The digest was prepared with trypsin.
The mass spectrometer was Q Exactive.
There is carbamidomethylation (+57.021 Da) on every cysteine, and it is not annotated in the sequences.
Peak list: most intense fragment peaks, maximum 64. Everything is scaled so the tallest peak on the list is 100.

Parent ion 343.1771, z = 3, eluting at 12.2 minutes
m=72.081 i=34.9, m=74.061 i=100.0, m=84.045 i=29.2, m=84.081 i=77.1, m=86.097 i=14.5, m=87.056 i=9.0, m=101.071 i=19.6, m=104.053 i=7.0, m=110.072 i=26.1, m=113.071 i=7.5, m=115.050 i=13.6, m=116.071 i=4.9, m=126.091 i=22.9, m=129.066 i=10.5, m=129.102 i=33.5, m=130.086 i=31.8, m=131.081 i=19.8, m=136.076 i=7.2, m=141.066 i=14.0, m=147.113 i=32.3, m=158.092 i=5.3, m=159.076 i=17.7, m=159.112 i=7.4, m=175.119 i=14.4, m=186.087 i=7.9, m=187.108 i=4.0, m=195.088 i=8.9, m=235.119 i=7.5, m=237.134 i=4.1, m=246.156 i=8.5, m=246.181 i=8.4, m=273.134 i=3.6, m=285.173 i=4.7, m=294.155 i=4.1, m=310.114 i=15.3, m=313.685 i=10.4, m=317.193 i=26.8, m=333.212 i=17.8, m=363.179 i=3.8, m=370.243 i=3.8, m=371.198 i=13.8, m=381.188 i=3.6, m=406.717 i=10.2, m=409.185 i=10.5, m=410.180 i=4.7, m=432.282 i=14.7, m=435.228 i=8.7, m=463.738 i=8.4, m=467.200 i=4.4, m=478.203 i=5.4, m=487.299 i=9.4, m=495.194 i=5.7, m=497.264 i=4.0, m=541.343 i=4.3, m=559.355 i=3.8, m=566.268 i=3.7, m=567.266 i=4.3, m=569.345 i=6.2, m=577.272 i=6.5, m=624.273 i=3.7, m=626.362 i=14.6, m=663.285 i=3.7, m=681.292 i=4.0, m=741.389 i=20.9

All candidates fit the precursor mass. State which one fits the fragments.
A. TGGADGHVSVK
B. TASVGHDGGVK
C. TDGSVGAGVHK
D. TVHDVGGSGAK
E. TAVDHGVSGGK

A; TGGADGHVSVK. Matched b and y ions stand at 15 for A, 4 for B, 3 for C, 3 for D and 4 for E.

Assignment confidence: 0.99
What each peak is: 72.081: V immonium; 74.061: y1^2; 84.081: K-17 immonium; 87.056: GG-28 internal; 101.071: GA-28 internal; 110.072: H immonium; 115.050: GG internal; 129.066: GA internal; 129.102: y1-18; 130.086: y1-17; 131.081: a2; 141.066: b2-18; 147.113: y1; 159.076: b2; 159.112: VS-28 internal; 186.087: GGA internal; 187.108: VS internal; 195.088: GH internal; 237.134: HV internal; 246.181: y2; 285.173: y5^2; 294.155: GHV internal; 310.114: DGH internal; 313.685: y6^2; 333.212: y3; 371.198: y7^2; 381.188: GHVS internal; 406.717: y8^2; 409.185: DGHV internal; 432.282: y4; 435.228: y9^2; 463.738: y10^2; 569.345: y5; 626.362: y6; 741.389: y7